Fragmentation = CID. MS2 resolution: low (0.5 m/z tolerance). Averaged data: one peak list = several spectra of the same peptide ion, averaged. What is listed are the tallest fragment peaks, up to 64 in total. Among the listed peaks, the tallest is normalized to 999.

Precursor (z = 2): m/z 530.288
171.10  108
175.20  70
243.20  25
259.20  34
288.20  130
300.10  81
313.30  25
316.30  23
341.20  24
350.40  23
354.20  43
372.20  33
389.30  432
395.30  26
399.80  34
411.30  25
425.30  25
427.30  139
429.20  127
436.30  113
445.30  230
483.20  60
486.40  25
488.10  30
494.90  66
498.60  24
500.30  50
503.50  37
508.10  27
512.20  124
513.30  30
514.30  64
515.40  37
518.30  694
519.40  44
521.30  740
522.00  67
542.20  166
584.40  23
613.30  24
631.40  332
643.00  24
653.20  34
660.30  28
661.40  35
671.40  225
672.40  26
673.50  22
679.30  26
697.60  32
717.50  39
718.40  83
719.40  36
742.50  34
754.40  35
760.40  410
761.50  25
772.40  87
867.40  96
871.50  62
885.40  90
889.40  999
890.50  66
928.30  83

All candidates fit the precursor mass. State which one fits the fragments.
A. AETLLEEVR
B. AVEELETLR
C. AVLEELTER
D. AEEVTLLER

Option: B; peptide: AVEELETLR.

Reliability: 99%
Peak identities: 171.10 -> b(2); 175.20 -> y(1); 288.20 -> y(2); 300.10 -> b(3); 389.30 -> y(3); 429.20 -> b(4); 436.30 -> y(7)-18(2+); 445.30 -> y(7)(2+); 500.30 -> y(4)-18; 514.30 -> a(5); 518.30 -> y(4); 519.40 -> y(4) isotope; 521.30 -> prec-18(2+); 542.20 -> b(5); 613.30 -> y(5)-18; 631.40 -> y(5); 671.40 -> b(6); 672.40 -> b(6) isotope; 742.50 -> y(6)-18; 754.40 -> b(7)-18; 760.40 -> y(6); 761.50 -> y(6) isotope; 772.40 -> b(7); 867.40 -> b(8)-18; 871.50 -> y(7)-18; 885.40 -> b(8); 889.40 -> y(7); 890.50 -> y(7) isotope